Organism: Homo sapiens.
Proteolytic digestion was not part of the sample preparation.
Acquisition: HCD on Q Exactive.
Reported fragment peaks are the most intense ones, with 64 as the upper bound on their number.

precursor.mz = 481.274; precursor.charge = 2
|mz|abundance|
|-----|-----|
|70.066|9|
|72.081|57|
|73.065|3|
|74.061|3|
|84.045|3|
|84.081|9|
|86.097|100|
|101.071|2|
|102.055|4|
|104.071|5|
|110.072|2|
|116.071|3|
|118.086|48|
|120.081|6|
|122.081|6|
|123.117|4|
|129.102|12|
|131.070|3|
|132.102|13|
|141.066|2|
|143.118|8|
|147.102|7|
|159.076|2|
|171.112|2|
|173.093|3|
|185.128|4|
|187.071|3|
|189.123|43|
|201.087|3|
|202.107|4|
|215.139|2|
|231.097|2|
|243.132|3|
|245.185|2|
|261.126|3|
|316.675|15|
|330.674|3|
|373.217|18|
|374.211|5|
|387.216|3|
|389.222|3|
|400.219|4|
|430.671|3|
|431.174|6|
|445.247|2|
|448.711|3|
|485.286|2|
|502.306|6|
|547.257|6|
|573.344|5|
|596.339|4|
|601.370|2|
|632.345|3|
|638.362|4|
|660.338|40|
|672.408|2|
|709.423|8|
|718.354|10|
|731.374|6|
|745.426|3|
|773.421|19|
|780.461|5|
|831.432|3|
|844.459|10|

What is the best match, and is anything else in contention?
1) GDVKM[Oxidation]LLAV (confidence 98%)

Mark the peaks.
118.09  y1
189.12  y2
400.22  b4
547.26  b5
660.34  b6
330.67  b6^2
773.42  b7
387.22  b7^2
844.46  b8
171.11  y2-18
596.34  b6-64
709.42  b7-64
780.46  b8-64
632.35  a6
745.43  a7
185.13  LA internal
261.13  M[Oxidation]L internal
374.21  M[Oxidation]LL internal
389.22  KM[Oxidation]L internal
445.25  M[Oxidation]LLA internal
502.31  KM[Oxidation]LL internal
72.08  Imm-V
84.08  Imm-K-17
86.10  Imm-L/I